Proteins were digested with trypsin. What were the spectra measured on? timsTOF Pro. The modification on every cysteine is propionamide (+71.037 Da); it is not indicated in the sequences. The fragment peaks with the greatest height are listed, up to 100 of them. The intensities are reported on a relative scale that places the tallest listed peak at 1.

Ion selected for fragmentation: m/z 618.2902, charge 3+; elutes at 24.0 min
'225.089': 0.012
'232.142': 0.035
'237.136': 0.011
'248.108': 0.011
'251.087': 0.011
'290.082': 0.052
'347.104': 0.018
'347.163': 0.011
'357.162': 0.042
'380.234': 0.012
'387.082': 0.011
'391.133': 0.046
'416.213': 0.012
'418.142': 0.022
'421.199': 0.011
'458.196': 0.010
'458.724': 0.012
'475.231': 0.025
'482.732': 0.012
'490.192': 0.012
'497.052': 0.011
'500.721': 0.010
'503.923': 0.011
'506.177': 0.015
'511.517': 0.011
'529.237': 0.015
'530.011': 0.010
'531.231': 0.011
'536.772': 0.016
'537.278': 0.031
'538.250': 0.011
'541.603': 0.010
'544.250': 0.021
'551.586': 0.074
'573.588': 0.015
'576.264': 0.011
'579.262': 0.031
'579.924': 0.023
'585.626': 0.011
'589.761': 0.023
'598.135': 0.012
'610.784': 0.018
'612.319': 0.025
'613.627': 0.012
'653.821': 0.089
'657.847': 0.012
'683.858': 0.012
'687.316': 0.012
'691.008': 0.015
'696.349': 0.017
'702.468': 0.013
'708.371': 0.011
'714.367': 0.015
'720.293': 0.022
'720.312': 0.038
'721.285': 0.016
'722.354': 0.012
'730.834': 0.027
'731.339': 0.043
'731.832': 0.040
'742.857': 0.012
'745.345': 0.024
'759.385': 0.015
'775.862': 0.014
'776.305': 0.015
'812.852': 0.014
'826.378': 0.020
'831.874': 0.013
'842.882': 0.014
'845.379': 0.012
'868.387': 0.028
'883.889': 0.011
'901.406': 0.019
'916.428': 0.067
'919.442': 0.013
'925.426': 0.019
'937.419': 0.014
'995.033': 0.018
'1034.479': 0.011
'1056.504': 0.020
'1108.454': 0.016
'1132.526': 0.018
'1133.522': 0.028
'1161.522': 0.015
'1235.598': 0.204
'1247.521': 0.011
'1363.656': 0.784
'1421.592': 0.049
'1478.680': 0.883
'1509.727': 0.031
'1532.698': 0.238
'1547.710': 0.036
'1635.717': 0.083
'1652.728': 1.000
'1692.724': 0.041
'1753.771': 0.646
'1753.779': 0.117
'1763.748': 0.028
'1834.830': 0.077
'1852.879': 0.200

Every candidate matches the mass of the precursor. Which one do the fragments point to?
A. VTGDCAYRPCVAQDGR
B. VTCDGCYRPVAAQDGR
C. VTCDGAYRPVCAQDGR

It is C, VTCDGAYRPVCAQDGR.

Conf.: firm
Interpreted peaks: 232.142 y2, 347.163 y3, 475.231 y4, 720.312 y6, 916.428 y8, 458.724 y8^2, 536.772 y9^2, 1235.598 y10, 653.821 y11^2, 1363.656 y12, 1478.680 y13, 1652.728 y14, 1753.771 y15, 490.192 b4, 937.419 b8, 1034.479 b9, 1133.522 b10, 458.196 y4-NH3, 529.237 y5-NH3, 730.834 y13-H2O^2, 731.339 y13-NH3^2, 1635.717 y14-NH3, 868.387 y15-H2O^2, 357.162 b3-H2O, 745.345 b13-NH3^2, 290.082 CD internal, 347.104 CDG internal, 418.142 CDGA internal